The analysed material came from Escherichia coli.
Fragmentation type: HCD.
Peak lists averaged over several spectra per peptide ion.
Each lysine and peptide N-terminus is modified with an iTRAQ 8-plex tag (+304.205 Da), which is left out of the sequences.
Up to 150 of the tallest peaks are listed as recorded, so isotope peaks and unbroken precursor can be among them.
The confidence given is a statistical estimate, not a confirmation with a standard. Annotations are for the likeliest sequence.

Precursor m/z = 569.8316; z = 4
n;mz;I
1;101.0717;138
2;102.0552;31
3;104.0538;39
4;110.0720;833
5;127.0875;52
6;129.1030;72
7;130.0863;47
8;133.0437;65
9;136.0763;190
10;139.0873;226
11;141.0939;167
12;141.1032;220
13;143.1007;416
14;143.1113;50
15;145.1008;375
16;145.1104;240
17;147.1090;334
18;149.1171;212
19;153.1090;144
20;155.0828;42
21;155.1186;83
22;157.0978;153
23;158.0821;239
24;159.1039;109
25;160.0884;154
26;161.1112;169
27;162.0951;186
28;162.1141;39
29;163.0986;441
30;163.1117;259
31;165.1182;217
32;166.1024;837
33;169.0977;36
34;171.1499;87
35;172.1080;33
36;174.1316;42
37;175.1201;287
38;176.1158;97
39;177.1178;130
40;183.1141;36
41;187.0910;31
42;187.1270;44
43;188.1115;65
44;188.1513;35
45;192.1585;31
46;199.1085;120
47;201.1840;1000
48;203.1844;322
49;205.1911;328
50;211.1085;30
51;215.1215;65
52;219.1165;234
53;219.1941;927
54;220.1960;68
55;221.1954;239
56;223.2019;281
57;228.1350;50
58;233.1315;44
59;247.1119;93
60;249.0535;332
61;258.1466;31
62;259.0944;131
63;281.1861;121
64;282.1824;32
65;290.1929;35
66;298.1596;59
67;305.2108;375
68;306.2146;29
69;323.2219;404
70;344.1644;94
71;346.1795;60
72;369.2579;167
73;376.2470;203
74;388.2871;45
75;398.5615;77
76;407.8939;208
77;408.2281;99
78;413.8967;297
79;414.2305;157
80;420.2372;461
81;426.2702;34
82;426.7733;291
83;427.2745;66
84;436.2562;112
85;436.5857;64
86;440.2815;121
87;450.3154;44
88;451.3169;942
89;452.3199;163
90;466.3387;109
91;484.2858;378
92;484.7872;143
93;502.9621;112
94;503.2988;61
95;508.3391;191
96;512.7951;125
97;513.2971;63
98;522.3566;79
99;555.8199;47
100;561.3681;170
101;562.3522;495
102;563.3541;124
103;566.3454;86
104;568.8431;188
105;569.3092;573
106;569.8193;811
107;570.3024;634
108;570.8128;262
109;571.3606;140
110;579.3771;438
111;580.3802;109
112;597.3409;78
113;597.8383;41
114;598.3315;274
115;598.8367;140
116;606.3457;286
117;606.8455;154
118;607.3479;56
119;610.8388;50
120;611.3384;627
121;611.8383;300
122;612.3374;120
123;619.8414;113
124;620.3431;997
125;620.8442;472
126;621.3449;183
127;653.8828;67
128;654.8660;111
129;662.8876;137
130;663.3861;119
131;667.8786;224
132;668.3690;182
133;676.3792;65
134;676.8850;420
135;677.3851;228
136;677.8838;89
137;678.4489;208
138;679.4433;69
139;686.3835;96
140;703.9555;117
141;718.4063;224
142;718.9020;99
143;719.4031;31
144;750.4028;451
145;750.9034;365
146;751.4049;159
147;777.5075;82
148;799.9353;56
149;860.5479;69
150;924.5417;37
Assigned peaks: y1 = 451.32, y2 = 579.38, y2^2 = 290.19, y3 = 678.45, y4 = 777.51, y5 = 924.54, b1^2 = 369.26, b2^2 = 426.77, b3^2 = 484.29, b4^2 = 512.80, b6^2 = 620.34, b7^2 = 676.89, b8^2 = 750.40, b9^2 = 799.94, y2-H2O = 561.37, y2-NH3 = 562.35, y5-CH4SO = 860.55, b6-H2O^2 = 611.34, b7-H2O^2 = 667.88, b7-NH3^2 = 668.37, M[Oxidation]VV internal = 346.18, immonium Q = 101.07, immonium M = 104.05, intact tag = 305.21, intact tag+i = 306.21, b2^2+i = 427.27, y1+i = 452.32, b3^2+i = 484.79, b4^2+i = 513.30, y2-NH3+i = 563.35, y2+i = 580.38, b6-H2O^2+i = 611.84, b6-H2O^2+2i = 612.34, b6^2+i = 620.84, b6^2+2i = 621.34, b7^2+i = 677.39, b7^2+2i = 677.88, y3+i = 679.44, b8^2+i = 750.90, b8^2+2i = 751.40
Best candidate: KDDGNTIM[Oxidation]VVQK
Conf.: 99%
Modifications: oxidation on M8; Calculated mass: 2275.2974 Da; Explained intensity: 33%; Bonds covered: 10 of 11; Source protein: Outer membrane lipoprotein SlyB (slyB, P0A905)